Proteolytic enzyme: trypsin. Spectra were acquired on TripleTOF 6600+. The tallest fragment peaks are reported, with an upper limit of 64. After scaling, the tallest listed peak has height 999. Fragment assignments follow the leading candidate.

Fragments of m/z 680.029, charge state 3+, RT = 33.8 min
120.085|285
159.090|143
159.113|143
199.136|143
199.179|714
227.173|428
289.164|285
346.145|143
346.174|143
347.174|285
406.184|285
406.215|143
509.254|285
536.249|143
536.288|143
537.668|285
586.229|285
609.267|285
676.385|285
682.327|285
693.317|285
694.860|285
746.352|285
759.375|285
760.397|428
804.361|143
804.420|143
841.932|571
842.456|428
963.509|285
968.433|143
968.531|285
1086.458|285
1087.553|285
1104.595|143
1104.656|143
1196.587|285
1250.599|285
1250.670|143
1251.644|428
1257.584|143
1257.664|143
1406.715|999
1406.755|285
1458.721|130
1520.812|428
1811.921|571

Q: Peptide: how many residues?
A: Number of residues: 17.

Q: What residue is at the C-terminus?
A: R = arginine.

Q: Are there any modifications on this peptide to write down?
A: Modifications to report: none.

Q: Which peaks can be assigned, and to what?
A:
ion	m/z
y2 +NR	289.164
y4 +YG	509.254
y6 +LH	759.375
y9 +NTI	1087.553
y12 +GVY	1406.715
y13²⁺ +L	760.397
y14²⁺ +Y	841.932
y15 +E	1811.921
b2 +IL	227.173
y12-H2O²⁺	694.860
a2	199.179

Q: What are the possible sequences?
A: {"ILEYLGVYNTILHYGNR": 0.99}

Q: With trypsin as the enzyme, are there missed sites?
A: There are none.

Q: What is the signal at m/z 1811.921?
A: At m/z 1811.921 the ion is y15, which denotes the last 15 residues (EYLGVYNTILHYGNR), charge 1+.

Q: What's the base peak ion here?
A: At m/z 1406.715: y12, corresponding to the last 12 residues (GVYNTILHYGNR), charge 1+.

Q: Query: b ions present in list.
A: b2.